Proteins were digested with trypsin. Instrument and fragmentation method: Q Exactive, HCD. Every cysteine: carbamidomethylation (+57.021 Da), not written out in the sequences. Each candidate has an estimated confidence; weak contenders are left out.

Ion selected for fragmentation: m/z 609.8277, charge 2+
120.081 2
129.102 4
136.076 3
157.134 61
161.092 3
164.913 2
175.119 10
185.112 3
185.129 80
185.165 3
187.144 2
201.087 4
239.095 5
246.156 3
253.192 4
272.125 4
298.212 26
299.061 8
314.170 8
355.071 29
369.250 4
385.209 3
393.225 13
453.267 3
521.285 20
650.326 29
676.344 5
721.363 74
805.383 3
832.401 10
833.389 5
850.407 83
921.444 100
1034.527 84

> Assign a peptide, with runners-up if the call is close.
AILAEAEQFAR
ID confidence: 0.99
Not ruled out: none in contention

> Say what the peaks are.
imm(F) = 120.08, a2 = 157.13, y1 = 175.12, b2 = 185.13, AE internal = 201.09, y2 = 246.16, AEA internal = 272.13, b3 = 298.21, LAE internal = 314.17, b4 = 369.25, LAEA internal = 385.21, y3 = 393.23, y4 = 521.29, y5 = 650.33, y6 = 721.36, y7-H2O = 832.40, y7 = 850.41, y8 = 921.44, y9 = 1034.53

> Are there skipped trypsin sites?
It has none.

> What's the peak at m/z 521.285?
The peak at m/z 521.285 comes from y4, that is, the last 4 residues (QFAR), charge 1+.

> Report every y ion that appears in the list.
y1, y2, y3, y4, y5, y6, y7, y8 and y9.

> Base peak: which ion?
Assignment for m/z 921.444: y8, i.e. the last 8 residues (AEAEQFAR), charge 1+.